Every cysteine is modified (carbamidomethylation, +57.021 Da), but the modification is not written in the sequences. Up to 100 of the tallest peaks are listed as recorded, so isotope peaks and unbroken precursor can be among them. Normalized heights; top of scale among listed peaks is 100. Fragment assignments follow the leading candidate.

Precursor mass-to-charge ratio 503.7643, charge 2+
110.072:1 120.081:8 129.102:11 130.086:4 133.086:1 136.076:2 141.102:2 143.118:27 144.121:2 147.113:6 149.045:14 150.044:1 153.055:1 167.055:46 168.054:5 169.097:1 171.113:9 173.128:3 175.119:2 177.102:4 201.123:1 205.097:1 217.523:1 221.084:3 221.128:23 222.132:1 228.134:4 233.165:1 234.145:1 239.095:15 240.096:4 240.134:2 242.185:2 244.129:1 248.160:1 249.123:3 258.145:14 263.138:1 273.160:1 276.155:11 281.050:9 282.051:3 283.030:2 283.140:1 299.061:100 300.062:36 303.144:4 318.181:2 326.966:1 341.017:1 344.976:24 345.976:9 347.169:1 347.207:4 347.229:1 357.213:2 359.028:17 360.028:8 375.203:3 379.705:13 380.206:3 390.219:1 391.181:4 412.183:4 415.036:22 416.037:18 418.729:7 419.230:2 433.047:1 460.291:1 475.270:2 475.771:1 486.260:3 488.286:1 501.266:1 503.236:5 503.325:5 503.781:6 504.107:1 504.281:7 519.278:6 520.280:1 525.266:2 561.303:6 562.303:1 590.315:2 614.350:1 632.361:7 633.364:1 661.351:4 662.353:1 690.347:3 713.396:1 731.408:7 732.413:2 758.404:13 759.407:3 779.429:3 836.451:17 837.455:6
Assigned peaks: 120.081 Imm-F | 129.102 y1-H2O+ | 130.086 y1-NH3+ | 147.113 y1+ | 221.128 a2+ | 222.132 a2+ isotope | 234.145 y2+ | 249.123 b2+ | 318.181 a3+ | 347.229 y3+ | 379.705 y7++ | 380.206 y7++ isotope | 590.315 y5+ | 661.351 y6+ | 662.353 y6+ isotope | 758.404 y7+ | 759.407 y7+ isotope
Match: TFPANEISK
Estimated confidence: very likely, 90%
Modified residues: none | Precursor mass error: +0.9 ppm | Explained intensity: 15% | Bonds covered: 6 of 8 | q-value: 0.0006 | Protein: stearoyl-CoA 9-desaturase (A0A0F7SQH3) | Protein positions: 343-351 | Protein's organism: Phaffia rhodozyma | Observed mass: 1005.514 Da | Residues the ladder does not order: T1-F2, N5-E6
Likely co-fragmented peptide: GLGFIKDEK (2+, m/z 503.78): 171.113 b2+ | 228.134 b3+ | 276.155 y2+ | 375.203 b4+ | 391.181 y3+ | 488.286 b5+ | 519.278 y4+ | 632.361 y5+ | 731.408 b7+ | 779.429 y6+ | 836.451 y7+

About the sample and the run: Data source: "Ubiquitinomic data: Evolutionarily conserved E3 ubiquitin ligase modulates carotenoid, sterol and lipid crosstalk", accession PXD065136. The sample was sourced from Phaffia rhodozyma. The study asks how the E3 ubiquitin ligase PTR1 regulates carotenoid, sterol and lipid metabolism in the astaxanthin-producing yeast Xanthophyllomyces dendrorhous. Ubiquitinated peptides from wild-type strain CBS 6938 cells were compared with those from a PTR1-disrupted mutant. The sample: strain: CBS 6938; material: cells; time: 12 h culture; extract: K-ε-GG ubiquitin remnant peptide enrichment. Peptides were generated by digestion with trypsin. Spectra were acquired by HCD fragmentation; the instrument was Q Exactive HF-X.